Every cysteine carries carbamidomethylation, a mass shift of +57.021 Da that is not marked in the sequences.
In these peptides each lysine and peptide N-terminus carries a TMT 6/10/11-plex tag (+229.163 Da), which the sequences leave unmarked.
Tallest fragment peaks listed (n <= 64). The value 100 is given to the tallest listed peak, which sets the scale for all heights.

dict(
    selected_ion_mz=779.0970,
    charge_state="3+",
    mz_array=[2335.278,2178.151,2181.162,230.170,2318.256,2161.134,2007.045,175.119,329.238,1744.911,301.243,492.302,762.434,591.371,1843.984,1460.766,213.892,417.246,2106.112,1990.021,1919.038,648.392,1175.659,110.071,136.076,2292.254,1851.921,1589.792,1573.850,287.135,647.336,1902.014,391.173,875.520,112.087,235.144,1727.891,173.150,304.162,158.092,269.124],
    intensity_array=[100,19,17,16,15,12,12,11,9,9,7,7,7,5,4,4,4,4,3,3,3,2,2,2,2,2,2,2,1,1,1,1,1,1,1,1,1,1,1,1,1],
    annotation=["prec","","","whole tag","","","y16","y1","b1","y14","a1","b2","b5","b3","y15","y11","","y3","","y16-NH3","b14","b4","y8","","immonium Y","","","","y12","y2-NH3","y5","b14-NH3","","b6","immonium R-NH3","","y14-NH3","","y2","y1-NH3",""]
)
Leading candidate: VYVGNLGNNGNKTELER, 0.99
PTMs: only the fixed ones
Chemical formula: C95[13C]8H169N27[15N]2O32
Theoretical neutral mass: 2334.2698 Da
Precursor mass error: -0.2 ppm
Explained intensity: 73%
Backbone bonds with an ion: 11 of 16
Protein: Serine/arginine-rich splicing factor 3 (SRSF3, P84103)
Residues: 12-28
Order not shown by the fragments: G7-N9, G10-K12, T13-E14

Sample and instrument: Material from Homo sapiens was analysed. Sample conditions: material: esophageal biopsy; multiplexed: Barrett's esophagus, paired adjacent normal and non-Barrett's control biopsies. Cleavage enzyme: trypsin. Measurements were performed with Q Exactive HF-X as the instrument. The software merged each recognised isotope cluster into one peak at charge 1.